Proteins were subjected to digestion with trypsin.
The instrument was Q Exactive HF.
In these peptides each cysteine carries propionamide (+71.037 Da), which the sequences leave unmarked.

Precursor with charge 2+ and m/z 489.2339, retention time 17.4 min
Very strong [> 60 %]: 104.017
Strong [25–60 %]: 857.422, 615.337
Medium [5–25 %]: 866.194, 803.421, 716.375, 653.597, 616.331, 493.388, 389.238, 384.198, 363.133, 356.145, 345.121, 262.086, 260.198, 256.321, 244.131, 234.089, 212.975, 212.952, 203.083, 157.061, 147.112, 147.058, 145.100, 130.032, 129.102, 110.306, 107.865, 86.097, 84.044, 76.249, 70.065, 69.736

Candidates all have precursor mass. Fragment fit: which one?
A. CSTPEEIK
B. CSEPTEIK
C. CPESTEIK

CSTPEEIK, candidate A.

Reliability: 0.99
Interpreted peaks: 147.112 -> y1, 260.198 -> y2, 389.238 -> y3, 615.337 -> y5, 716.375 -> y6, 803.421 -> y7, 262.086 -> b2, 363.133 -> b3, 129.102 -> y1-H2O, 345.121 -> b3-H2O, 147.058 -> a1, 234.089 -> a2, 356.145 -> internal PEE, 70.065 -> imm P, 84.044 -> imm E-H2O, 86.097 -> imm L/I